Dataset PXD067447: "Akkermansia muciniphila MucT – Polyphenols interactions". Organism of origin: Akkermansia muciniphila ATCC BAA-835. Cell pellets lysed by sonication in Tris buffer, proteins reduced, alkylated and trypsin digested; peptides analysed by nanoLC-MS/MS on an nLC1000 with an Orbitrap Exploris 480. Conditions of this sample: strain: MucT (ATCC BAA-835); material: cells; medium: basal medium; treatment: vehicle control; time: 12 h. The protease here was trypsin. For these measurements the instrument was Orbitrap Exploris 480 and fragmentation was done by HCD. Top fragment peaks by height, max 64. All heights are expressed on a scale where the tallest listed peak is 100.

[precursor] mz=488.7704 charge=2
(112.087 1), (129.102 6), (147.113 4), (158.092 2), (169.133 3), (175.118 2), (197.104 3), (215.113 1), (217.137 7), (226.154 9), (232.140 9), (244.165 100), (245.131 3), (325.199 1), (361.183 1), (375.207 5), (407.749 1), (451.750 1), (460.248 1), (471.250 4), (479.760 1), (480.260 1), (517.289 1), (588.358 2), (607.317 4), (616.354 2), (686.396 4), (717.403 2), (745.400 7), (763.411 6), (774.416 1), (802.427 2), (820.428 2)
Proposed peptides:
1. GRGVFVEGR - high, 99%
Formula: C42H69N15O12
Calculated monoisotopic mass: 975.5250 Da
Mass error: +1.3 ppm
Share of listed intensity explained: 25%
Bonds covered: 6 of 8
Taxon: Akkermansia muciniphila
Marked peaks:
(112.087 1) (immonium R-NH3), (129.102 6) (?), (147.113 4) (?), (158.092 2) (y1-NH3+), (169.133 3) (?), (175.118 2) (y1+), (197.104 3) (b2-NH3+), (215.113 1) (y2-NH3+), (217.137 7) (?), (226.154 9) (?), (232.140 9) (y2+), (244.165 100) (?), (245.131 3) (?), (325.199 1) (?), (361.183 1) (y3+), (375.207 5) (?), (407.749 1) (?), (451.750 1) (y8-NH3++), (460.248 1) (y4+), (471.250 4) (?), (479.760 1) (precursor-H2O++), (480.260 1) (precursor-NH3++), (517.289 1) (b5+), (588.358 2) (a6+), (607.317 4) (y5+), (616.354 2) (b6+), (686.396 4) (?), (717.403 2) (a7+), (745.400 7) (b7+), (763.411 6) (y7+), (774.416 1) (?), (802.427 2) (b8+), (820.428 2) (?)